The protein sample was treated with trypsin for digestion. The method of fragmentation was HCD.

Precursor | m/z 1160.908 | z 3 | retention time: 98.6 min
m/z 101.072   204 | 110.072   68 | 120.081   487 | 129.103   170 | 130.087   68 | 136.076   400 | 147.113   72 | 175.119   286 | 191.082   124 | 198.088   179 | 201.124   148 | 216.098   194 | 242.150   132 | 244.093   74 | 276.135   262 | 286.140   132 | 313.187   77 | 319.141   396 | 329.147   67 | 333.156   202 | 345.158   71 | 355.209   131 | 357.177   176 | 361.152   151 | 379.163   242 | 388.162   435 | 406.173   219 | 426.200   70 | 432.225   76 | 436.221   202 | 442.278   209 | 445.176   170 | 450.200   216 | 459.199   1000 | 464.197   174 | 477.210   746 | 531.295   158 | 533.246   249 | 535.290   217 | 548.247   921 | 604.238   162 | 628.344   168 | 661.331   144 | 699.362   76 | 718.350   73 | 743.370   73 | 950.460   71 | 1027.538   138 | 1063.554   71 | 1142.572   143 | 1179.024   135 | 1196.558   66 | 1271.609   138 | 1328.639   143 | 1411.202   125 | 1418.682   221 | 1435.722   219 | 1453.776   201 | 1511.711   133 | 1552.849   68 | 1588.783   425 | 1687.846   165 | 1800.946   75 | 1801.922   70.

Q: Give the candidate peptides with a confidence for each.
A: [+43.0058]-FQSAAIGALQEASEAYLVGLFEDTNLC[+57.0215]AIHAK 0.99

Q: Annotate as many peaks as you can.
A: 147.113 -> y1, 355.209 -> y3, 699.362 -> y6, 1027.538 -> y9, 1142.572 -> y10, 1271.609 -> y11, 1418.682 -> y12, 1588.783 -> y14, 1687.846 -> y15, 1800.946 -> y16, 191.082 -> b1, 319.141 -> b2, 406.173 -> b3, 477.210 -> b4, 548.247 -> b5, 661.331 -> b6, 718.350 -> b7, 129.103 -> y1-H2O, 130.087 -> y1-NH3, 201.124 -> y2-NH3, 388.162 -> b3-H2O, 459.199 -> b4-H2O, 198.088 -> internal QS-H2O, 216.098 -> internal QS, 242.150 -> internal LQ, 313.187 -> internal ALQ, 329.147 -> internal QEA, 345.158 -> internal LC[+57.0215]A, 101.072 -> imm(Q), 110.072 -> imm(H), 120.081 -> imm(F), 136.076 -> imm(Y)

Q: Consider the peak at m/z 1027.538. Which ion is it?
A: m/z 1027.538, ion y9, the last 9 residues (TNLCAIHAK), charge 1+.